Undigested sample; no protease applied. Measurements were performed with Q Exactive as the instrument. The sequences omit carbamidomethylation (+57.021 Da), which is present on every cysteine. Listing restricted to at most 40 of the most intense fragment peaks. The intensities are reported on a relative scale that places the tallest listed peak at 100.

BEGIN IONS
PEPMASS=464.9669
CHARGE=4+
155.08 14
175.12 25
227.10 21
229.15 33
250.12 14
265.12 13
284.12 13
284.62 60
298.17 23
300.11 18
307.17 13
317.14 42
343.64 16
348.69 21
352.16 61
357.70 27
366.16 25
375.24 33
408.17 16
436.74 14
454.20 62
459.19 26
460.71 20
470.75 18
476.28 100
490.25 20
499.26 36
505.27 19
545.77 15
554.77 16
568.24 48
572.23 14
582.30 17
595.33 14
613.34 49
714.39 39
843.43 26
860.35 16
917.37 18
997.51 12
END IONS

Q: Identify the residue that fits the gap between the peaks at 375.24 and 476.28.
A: gap=101.04; residue=threonine (T); residue mass=101.05

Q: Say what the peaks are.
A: y1 at 175.12, y3 at 375.24, y4 at 476.28, y5 at 613.34, y5^2 at 307.17, y6 at 714.39, y6^2 at 357.70, y7 at 843.43, y8^2 at 470.75, y9 at 997.51, y9^2 at 499.26, b2 at 317.14, b3 at 454.20, b4 at 568.24, b4^2 at 284.62, b5^2 at 366.16, b6 at 860.35, b7 at 917.37, b7^2 at 459.19, b9^2 at 572.23, y5-H2O at 595.33, y5-H2O^2 at 298.17, y6-H2O^2 at 348.69, y9-H2O^2 at 490.25, y10-H2O^2 at 554.77, b2-NH3 at 300.11, prec-NH3^4 at 460.71, int GP at 155.08, int PE at 227.10, int EGP at 284.12

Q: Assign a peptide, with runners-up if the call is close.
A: CRHNYEGPETHTSLR
Est. probability: 99%

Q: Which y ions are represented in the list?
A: y1, y3, y4, y5, y6, y7, y8 and y9.

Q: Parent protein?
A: H-2 class II histocompatibility antigen, A beta chain (H2-Ab1, P14483, Mus musculus), residues 106 to 120 (not unique: other genes encoding it, 6).

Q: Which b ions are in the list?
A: b2, b3, b4, b5, b6, b7 and b9.

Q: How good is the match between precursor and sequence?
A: The theoretical m/z is 464.9669, which gives an error of +0.1 ppm.